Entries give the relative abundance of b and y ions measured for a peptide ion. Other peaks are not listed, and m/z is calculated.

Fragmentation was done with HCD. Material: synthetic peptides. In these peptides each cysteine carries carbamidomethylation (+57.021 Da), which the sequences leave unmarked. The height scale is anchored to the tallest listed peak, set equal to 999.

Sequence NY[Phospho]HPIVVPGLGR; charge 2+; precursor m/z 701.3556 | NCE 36
175.119	60	y1+
232.140	20	y2+
358.080	60	b2+
402.246	20	y4+
454.290	20	y9++
495.139	180	b3+
499.299	260	y5+
522.819	40	y10++
598.367	110	y6+
644.334	10	y11++
697.436	150	y7+
705.276	30	b5+
804.344	30	b6+
810.520	90	y8+
903.412	30	b7+
907.572	999	y9+
1044.631	20	y10+

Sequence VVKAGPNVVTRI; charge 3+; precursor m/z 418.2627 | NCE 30
132.102	30	y1+
199.144	170	b2+
244.663	30	y4++
276.679	20	b6++
288.203	40	y2+
327.239	20	b3+
333.700	40	b7++
389.251	749	y3+
398.276	30	b4+
399.745	60	y7++
428.256	20	y8++
455.298	90	b5+
488.319	999	y4+
527.822	989	y10++
577.356	390	y11++
587.388	260	y5+
666.393	270	b7+
701.430	80	y6+
765.462	50	b8+
798.483	100	y7+
855.505	280	y8+
926.542	430	y9+

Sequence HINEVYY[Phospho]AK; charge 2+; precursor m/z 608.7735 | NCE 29
147.113	90	y1+
218.150	90	y2+
251.150	559	b2+
365.193	40	b3+
461.180	170	y3+
494.236	80	b4+
500.202	20	b7++
540.244	10	y8++
593.304	120	b5+
624.243	220	y4+
723.311	140	y5+
756.367	130	b6+
852.354	80	y6+
966.397	999	y7+
999.397	110	b7+
1070.434	100	b8+
1079.481	300	y8+

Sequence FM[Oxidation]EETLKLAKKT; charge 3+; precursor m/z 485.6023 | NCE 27
120.066	170	y1+
248.160	200	y2+
280.692	80	y5++
295.111	310	b2+
344.739	100	y6++
376.255	60	y3+
401.281	30	y7++
424.154	70	b3+
447.293	140	y4+
451.805	120	y8++
504.757	20	b8++
516.327	130	y9++
553.196	50	b4+
560.377	210	y5+
580.848	999	y10++
604.323	40	b10++
654.244	50	b5+
654.366	689	y11++
668.371	80	b11++
688.472	60	y6+
767.328	30	b6+
801.556	10	y7+
902.603	20	y8+
1079.544	20	b9+

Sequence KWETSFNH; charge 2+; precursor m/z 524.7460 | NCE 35
156.077	999	y1+
270.120	330	y2+
303.138	10	y5++
315.182	80	b2+
417.188	140	y3+
444.224	60	b3+
504.220	150	y4+
545.272	10	b4+
605.268	280	y5+
632.304	30	b5+
734.310	330	y6+
779.372	30	b6+
893.415	80	b7+
920.390	310	y7+